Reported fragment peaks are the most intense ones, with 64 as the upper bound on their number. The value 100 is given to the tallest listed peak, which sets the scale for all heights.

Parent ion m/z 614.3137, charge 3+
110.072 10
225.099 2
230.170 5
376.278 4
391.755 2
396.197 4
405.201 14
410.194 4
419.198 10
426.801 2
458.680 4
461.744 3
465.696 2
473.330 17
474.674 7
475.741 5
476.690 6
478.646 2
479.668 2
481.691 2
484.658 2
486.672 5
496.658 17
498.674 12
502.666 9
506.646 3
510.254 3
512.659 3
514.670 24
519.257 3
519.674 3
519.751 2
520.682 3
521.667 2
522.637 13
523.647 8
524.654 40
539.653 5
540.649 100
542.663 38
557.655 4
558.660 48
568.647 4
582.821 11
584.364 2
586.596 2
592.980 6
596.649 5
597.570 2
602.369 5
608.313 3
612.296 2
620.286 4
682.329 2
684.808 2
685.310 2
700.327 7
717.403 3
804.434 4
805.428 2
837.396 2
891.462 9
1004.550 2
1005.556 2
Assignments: 110.072 imm(H); 230.170 cleaved tag; 376.278 y1; 410.194 b5-H2O++; 419.198 b5++; 473.330 y2; 475.741 b6++; 510.254 b7-H2O++; 519.257 b7++; 584.364 y3-H2O; 602.369 y3; 608.313 p-H2O+++; 620.286 b9++; 682.329 b4-H2O; 684.808 b10++; 685.310 b10++ isotope; 700.327 b4; 717.403 y4; 804.434 y5; 837.396 b5; 891.462 y6; 1004.550 y7; 1005.556 y7 isotope
First choice: [TMT6plex]-MHDSHLSSDEPK[TMT6plex] (near certain)
PTMs: a TMT 6/10/11-plex tag on the N-terminus and a TMT 6/10/11-plex tag on K12
Theoretical neutral mass: 1839.9191 Da
Mass error: +0.1 ppm
Bond coverage: 8 of 11
Organism: Mus musculus
Observed mass: 1839.919 Da
Residues the ladder does not order: M1-S4

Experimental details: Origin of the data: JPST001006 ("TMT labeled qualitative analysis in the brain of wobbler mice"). The biological source of the sample is Mus musculus. The study compares brain proteomes of wobbler mice, a model of amyotrophic lateral sclerosis (ALS), with wild-type littermates. Samples were TMT-labelled, pooled and fractionated at high pH; each run is one fraction of the pooled mixture. Protease used: trypsin. Spectra were acquired on Q Exactive.